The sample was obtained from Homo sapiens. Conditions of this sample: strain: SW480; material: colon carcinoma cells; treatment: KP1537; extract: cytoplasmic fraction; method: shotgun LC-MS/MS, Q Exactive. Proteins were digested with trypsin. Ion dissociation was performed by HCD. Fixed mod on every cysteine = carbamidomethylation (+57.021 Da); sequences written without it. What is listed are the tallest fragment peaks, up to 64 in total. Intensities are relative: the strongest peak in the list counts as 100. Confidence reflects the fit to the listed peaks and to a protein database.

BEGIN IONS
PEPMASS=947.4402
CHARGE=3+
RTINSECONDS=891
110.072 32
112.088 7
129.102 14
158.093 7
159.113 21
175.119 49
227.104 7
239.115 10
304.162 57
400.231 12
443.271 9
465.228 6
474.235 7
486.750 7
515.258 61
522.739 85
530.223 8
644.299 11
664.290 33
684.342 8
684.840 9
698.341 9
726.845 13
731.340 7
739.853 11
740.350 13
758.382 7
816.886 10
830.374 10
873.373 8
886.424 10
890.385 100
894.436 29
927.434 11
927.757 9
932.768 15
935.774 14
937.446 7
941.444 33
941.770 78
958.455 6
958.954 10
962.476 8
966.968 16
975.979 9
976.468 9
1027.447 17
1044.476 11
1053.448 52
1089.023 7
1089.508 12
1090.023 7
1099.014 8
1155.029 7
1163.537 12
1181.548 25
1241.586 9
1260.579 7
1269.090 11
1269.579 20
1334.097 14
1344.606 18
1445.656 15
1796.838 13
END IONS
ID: SVGRDEREDITHTYKYPEGSSEER
Probability correct: 0.99
Modified residues: none
Share of listed intensity explained: 78%
Cleavages seen: 13 of 23
From protein: Protein-glutamine gamma-glutamyltransferase 2 (TGM2, P21980)
Location: 430-453
Organism: Homo sapiens
Ions assigned: imm. H (110.072) | imm. R-NH3 (112.088) | y1-NH3 (158.093) | a2 (159.113) | y1 (175.119) | int. PE (227.104) | int. TH (239.115) | y2 (304.162) | b4 (400.231) | b8++ (465.228) | b5 (515.258) | b9++ (522.739) | int. DERE (530.223) | b6 (644.299) | y6 (664.290) | b12++ (698.341) | b13-H2O++ (739.853) | b13-NH3++ (740.350) | y8 (890.385) | b15++ (894.436) | prec-H2O+++ (941.444) | prec-NH3+++ (941.770) | b16-H2O++ (966.968) | b16++ (975.979) | b9-NH3 (1027.447) | b9 (1044.476) | y9 (1053.448) | b18++ (1089.023) | y18++ (1099.014) | y19-NH3++ (1155.029) | y19++ (1163.537) | y10 (1181.548) | b11-NH3 (1241.586) | b22-NH3++ (1260.579) | b22++ (1269.090) | y11 (1344.606) | y12 (1445.656) | y15 (1796.838)